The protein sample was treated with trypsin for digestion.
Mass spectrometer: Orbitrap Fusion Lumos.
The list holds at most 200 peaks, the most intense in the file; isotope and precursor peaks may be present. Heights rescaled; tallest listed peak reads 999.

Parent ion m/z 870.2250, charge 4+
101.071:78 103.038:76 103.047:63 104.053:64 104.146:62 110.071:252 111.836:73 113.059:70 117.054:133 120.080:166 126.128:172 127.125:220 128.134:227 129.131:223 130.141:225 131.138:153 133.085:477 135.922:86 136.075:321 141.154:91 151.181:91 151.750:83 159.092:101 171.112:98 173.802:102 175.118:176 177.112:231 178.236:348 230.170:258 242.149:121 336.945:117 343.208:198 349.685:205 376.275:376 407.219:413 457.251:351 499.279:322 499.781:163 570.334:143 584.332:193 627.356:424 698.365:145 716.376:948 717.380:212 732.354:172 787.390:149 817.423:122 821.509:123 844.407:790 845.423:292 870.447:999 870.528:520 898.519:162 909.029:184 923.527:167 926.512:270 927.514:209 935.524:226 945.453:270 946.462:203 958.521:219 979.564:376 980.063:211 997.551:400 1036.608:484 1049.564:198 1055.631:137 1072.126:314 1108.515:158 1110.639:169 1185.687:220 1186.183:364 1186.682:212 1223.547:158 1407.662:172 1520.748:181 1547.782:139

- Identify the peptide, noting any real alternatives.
  - [+229.1629]-DLGGSGPLAIGLSVALGHLLAIDYTGC[+57.0215]GINPAR: almost certain, 99%

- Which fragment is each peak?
  110.071 = imm(H); 126.128 = tag reporter; 127.125 = tag reporter; 128.134 = tag reporter; 129.131 = tag reporter; 130.141 = tag reporter; 131.138 = tag reporter; 136.075 = imm(Y); 171.112 = int. LG; 175.118 = y1; 230.170 = tag ion; 242.149 = int. AIG; 343.208 = y3; 457.251 = y4; 570.334 = y5; 627.356 = y6; 698.365 = b6-18; 716.376 = b6; 717.380 = b6 M+1; 787.390 = y7; 817.423 = y15^2; 844.407 = y8; 898.519 = a8; 926.512 = b8; 927.514 = b8 M+1; 945.453 = y9; 946.462 = y9 M+1; 979.564 = b19^2; 980.063 = b19^2 M+1; 997.551 = b9; 1108.515 = y10; 1110.639 = b10; 1185.687 = b23^2; 1186.183 = b23^2 M+1; 1186.682 = b23^2 M+2; 1223.547 = y11; 1407.662 = y13; 1520.748 = y14

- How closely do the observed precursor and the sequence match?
  The expected m/z is 870.2236, making the error +1.6 ppm.

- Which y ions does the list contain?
  y1, y3, y4, y5, y6, y7, y8, y9, y10, y11, y13, y14 and y15.